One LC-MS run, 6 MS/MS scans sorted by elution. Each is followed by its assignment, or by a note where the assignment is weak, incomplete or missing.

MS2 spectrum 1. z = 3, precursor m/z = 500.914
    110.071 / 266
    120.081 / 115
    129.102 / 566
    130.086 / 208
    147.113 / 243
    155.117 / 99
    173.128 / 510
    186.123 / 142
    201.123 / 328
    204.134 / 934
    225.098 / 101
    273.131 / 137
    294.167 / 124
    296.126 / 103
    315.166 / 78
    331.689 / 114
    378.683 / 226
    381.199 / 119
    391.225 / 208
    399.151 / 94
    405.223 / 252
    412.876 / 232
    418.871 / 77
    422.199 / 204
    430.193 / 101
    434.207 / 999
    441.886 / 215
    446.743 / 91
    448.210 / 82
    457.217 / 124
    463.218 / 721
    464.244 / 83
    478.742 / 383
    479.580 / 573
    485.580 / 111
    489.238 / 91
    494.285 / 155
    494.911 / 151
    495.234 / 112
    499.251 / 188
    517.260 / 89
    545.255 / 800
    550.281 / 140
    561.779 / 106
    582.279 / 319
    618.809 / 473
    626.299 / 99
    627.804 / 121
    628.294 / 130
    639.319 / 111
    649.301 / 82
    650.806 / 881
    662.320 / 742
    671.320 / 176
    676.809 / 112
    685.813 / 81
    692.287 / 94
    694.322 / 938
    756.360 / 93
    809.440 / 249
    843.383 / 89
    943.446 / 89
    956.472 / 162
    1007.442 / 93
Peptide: LSHRPAFM(ox)PS(fo)EGK
Estimated probability: 0.90
Modifications: oxidation on M8 and formylation on S10; Chemical formula: C65H101N19O20S; Cleavages seen: 9 of 12; Protein's organism: Mus musculus; Measured neutral mass: 1499.720 Da
Identified fragments: 110.071 imm. H | 120.081 imm. F | 129.102 y_1-H2O | 130.086 y_1-NH3 | 147.113 y_1 | 173.128 a_2 | 186.123 y_2-H2O | 201.123 b_2 | 204.134 y_2 | 225.098 int SH | 273.131 y_5^2 | 294.167 int HR | 315.166 y_3-H2O | 331.689 b_6^2 | 381.199 int SHR | 399.151 int PS(fo)EG | 405.223 b_7^2 | 430.193 y_4-H2O | 434.207 y_11^3 | 463.218 y_12^3 | 478.742 b_8^2 | 479.580 parent-CH4SO^3 | 494.285 b_4 | 494.911 parent-H2O^3 | 495.234 parent-NH3^3 | 545.255 y_5 | 550.281 y_10-CH4SO^2 | 582.279 y_10^2 | 618.809 y_11-CH4SO^2 | 628.294 y_6-CH4SO | 649.301 b_11^2 | 650.806 y_11^2 | 662.320 y_12-CH4SO^2 | 685.813 y_12-NH3^2 | 692.287 y_6 | 694.322 y_12^2 | 809.440 b_7 | 943.446 y_9-CH4SO | 956.472 b_8 | 1007.442 y_9

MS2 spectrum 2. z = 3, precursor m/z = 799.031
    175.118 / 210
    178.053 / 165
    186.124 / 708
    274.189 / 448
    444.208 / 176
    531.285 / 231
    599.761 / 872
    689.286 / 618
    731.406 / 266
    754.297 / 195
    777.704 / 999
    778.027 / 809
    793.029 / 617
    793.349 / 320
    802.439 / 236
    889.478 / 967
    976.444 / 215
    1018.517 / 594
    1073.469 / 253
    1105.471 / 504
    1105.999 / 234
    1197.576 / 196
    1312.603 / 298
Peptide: GKEEM(diox)LNQHDYESASLQEVR
Estimated probability: 0.35
Measured neutral mass: 2394.071 Da
Identified fragments: 175.118 y_1 | 186.124 b_2 | 274.189 y_2 | 444.208 b_4 | 531.285 y_4 | 689.286 b_11^2 | 731.406 y_6 | 793.029 parent-H2O^3 | 793.349 parent-NH3^3 | 802.439 y_7 | 889.478 y_8 | 976.444 y_16^2 | 1018.517 y_9 | 1105.471 y_18^2

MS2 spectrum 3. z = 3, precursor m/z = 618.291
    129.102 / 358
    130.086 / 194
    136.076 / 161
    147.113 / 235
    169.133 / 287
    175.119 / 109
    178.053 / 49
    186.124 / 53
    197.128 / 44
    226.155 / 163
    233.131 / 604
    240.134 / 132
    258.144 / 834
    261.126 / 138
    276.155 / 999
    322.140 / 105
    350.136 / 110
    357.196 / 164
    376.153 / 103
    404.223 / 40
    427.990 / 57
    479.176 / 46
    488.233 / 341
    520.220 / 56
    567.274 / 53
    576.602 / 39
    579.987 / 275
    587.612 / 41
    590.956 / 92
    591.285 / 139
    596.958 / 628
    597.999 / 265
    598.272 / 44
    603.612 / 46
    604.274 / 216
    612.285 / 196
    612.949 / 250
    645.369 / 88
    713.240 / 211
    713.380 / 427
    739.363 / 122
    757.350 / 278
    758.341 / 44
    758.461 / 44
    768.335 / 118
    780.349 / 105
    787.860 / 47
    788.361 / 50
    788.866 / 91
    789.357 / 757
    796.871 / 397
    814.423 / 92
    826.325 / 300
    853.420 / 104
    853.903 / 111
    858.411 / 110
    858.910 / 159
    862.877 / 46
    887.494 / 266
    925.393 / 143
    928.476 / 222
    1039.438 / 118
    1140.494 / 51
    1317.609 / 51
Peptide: M(ox)LDAEDIVNTPKPDEK plus a sodium ion in place of a proton (+21.982 Da), site not determined
Estimated probability: 0.90
Protein's organism: Mus musculus; Measured neutral mass: 1851.851 Da
Identified fragments: 129.102 y_1-H2O | 130.086 y_1-NH3 | 147.113 y_1 | 197.128 b_2-CH4SO | 226.155 int PK | 233.131 a_2 | 258.144 y_2-H2O | 261.126 b_2 | 276.155 y_2 | 357.196 y_6^2 | 376.153 b_3 | 488.233 y_4 | 567.274 int PKPDE | 596.958 parent-CH4SO^3 | 612.285 parent-H2O^3 | 713.240 b_6 | 713.380 y_6 | 739.363 y_13^2 | 780.349 b_14-H2O^2 | 787.860 y_14-H2O^2 | 788.361 y_14-NH3^2 | 788.866 y_14-NH3^2 iso1 | 789.357 b_14^2 | 796.871 y_14^2 | 814.423 y_7 | 826.325 b_7 | 853.420 y_15^2 | 925.393 b_8 | 928.476 y_8 | 1039.438 b_9 | 1140.494 b_10

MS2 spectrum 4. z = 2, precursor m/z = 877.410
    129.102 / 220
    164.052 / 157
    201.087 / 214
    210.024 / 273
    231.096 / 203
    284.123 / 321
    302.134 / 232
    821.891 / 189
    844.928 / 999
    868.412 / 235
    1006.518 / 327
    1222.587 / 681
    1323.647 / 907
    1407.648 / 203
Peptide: ETAETDTAEQVVAS(fo)FK
Estimated probability: 0.35
Measured neutral mass: 1752.805 Da
Identified fragments: 129.102 y_1-H2O | 201.087 int AE | 231.096 b_2 | 284.123 b_3-H2O | 302.134 b_3 | 868.412 parent-H2O^2 | 1006.518 y_9 | 1222.587 y_11 | 1323.647 y_12

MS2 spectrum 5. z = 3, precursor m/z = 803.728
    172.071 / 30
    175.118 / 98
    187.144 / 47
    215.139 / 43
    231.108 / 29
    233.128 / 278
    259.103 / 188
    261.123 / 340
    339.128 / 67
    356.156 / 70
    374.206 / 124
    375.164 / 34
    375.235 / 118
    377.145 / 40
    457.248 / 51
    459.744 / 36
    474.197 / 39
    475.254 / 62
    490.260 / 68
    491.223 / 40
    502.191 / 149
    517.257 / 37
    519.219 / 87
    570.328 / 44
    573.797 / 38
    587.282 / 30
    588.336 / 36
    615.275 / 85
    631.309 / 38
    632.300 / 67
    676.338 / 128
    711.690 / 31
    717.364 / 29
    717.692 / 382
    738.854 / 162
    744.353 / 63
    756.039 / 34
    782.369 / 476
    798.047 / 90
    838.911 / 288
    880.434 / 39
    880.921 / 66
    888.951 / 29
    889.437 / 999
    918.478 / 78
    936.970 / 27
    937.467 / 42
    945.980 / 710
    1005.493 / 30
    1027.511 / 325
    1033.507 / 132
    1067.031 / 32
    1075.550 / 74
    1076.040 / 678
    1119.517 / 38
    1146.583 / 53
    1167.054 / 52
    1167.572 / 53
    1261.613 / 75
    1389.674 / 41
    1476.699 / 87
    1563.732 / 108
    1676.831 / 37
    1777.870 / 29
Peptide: SGNPYITLSSQDIN(deam)NKWDTVR
Estimated probability: 0.99
Modifications: deamidation on N14; Chemical formula: C104H161N29O37; Cleavages seen: 16 of 20; Protein's organism: Mus musculus; Measured neutral mass: 2408.162 Da
Identified fragments: 172.071 int GN | 175.118 y_1 | 187.144 int IT-CO | 215.139 int IT | 231.108 a_3 | 233.128 int PY-CO | 259.103 b_3 | 261.123 int PY | 339.128 b_4-NH3 | 356.156 b_4 | 374.206 int PYI | 375.164 int NPY | 375.235 y_3 | 459.744 y_7^2 | 475.254 int PYIT | 490.260 y_4 | 491.223 a_5 | 502.191 b_5-NH3 | 517.257 y_8^2 | 519.219 b_5 | 573.797 y_9^2 | 588.336 int PYITL | 615.275 b_6-NH3 | 631.309 y_10^2 | 632.300 b_6 | 676.338 y_5 | 717.692 y_18^3 | 738.854 y_12^2 | 782.369 y_13^2 | 798.047 parent-NH3^3 | 838.911 y_14^2 | 880.434 y_15-H2O^2 | 880.921 y_15-NH3^2 | 889.437 y_15^2 | 918.478 y_7 | 936.970 y_16-H2O^2 | 937.467 y_16-NH3^2 | 945.980 y_16^2 | 1027.511 y_17^2 | 1033.507 y_8 | 1067.031 y_18-H2O^2 | 1076.040 y_18^2 | 1146.583 y_9 | 1261.613 y_10 | 1389.674 y_11 | 1476.699 y_12 | 1563.732 y_13 | 1676.831 y_14 | 1777.870 y_15

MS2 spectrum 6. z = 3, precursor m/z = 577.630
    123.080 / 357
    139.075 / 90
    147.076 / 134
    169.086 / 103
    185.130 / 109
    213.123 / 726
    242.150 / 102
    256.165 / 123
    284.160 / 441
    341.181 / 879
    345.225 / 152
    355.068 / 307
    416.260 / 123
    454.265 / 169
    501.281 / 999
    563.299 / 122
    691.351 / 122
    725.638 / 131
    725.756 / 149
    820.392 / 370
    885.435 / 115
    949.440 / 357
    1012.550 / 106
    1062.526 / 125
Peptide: (fo)-LAAGLAGSLEEQM(ox)AGLR
Estimated probability: 0.90
Modifications: formylation on the N-terminus and oxidation on M13; Chemical formula: C72H123N21O26S; Cleavages seen: 11 of 16; Protein's organism: Mus musculus; Measured neutral mass: 1729.868 Da
Identified fragments: 185.130 a_2 | 213.123 b_2 | 242.150 int AGL | 256.165 a_3 | 284.160 b_3 | 341.181 b_4 | 345.225 y_3 | 416.260 y_4 | 454.265 b_5 | 563.299 y_5 | 691.351 y_6 | 820.392 y_7 | 885.435 y_8-CH4SO | 949.440 y_8 | 1062.526 y_9

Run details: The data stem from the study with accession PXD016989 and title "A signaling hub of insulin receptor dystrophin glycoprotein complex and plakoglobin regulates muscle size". Source organism: Mus musculus. The study asks how plakoglobin, the dystrophin glycoprotein complex and the insulin receptor form a signaling assembly that controls mouse skeletal muscle size. Plakoglobin-containing protein complexes from mouse muscle were purified by chromatography (gel filtration, anion exchange or 6His-plakoglobin pull-down), separated by SDS-PAGE and identified by mass spectrometry. Conditions of this sample: extract: anion exchange (Resource Q) protein complex fraction, SDS-PAGE lane in-gel digest. The enzyme used for digestion was trypsin. MS/MS on Q Exactive, fragmentation by HCD.